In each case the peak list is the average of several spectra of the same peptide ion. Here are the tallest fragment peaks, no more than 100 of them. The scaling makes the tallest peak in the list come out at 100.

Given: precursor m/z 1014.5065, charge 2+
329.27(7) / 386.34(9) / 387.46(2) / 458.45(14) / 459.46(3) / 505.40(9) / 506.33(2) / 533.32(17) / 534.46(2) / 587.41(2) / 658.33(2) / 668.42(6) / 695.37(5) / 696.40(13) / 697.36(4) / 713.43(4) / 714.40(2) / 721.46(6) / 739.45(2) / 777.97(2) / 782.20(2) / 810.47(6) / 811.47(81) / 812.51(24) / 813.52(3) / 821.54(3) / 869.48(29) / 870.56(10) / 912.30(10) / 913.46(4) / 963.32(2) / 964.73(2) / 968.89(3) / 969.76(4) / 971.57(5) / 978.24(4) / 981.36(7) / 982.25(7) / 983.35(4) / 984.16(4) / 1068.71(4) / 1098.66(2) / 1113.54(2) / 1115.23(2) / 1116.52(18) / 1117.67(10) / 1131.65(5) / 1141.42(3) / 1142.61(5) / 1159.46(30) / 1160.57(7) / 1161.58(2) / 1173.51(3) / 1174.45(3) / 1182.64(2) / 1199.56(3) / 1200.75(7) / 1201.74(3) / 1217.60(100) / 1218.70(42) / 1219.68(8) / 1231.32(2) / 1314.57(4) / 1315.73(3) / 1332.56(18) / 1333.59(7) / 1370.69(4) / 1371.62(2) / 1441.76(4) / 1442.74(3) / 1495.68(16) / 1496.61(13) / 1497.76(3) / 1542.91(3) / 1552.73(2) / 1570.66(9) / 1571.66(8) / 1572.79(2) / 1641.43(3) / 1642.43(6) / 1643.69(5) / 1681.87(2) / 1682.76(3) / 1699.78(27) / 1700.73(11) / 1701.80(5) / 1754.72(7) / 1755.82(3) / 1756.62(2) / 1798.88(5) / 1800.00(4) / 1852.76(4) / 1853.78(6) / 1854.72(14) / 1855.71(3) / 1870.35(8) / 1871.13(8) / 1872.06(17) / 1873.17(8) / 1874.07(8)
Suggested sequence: [TMT6plex]-VGFYDTSC[Carbamidomethyl]PNAEALVR
Reliability: almost certain, 99%
Chemical formula: C86[13C]4H139N22[15N]O28S | Source protein: Peroxidase 1 (PER1, A5H8G4) | Order not shown by the fragments: S7-C8, P9-N10, A13-L14
Annotated peaks:
* 458.45 = y4
* 587.41 = y5
* 658.33 = y6
* 869.48 = y8
* 1116.52 = y10
* 1217.60 = y11
* 1332.56 = y12
* 1495.68 = y13
* 1699.78 = y15
* 329.27 = b1
* 386.34 = b2
* 533.32 = b3
* 696.40 = b4
* 811.47 = b5
* 912.30 = b6
* 1159.46 = b8
* 1370.69 = b10
* 1441.76 = b11
* 1570.66 = b12
* 1754.72 = b14
* 1853.78 = b15
* 1199.56 = y11-18
* 1314.57 = y12-18
* 1682.76 = y15-17
* 1141.42 = b8-18
* 1552.73 = b12-18
* 505.40 = a3
* 668.42 = a4
* 971.57 = a7
* 387.46 = b2 M+1
* 459.46 = y4 M+1
* 534.46 = b3 M+1
* 697.36 = b4 M+1
* 812.51 = b5 M+1
* 870.56 = y8 M+1
* 913.46 = b6 M+1
* 1117.67 = y10 M+1
* 1160.57 = b8 M+1
* 1218.70 = y11 M+1
* 1315.73 = y12-18 M+1
* 1333.59 = y12 M+1
* 1371.62 = b10 M+1
* 1442.74 = b11 M+1
* 1496.61 = y13 M+1
* 1571.66 = b12 M+1
* 1700.73 = y15 M+1
* 1755.82 = b14 M+1

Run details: The sample originates from Zea mays. Precursor fragmentation: CID. Fragment masses are of low resolution, good to about 0.5 m/z.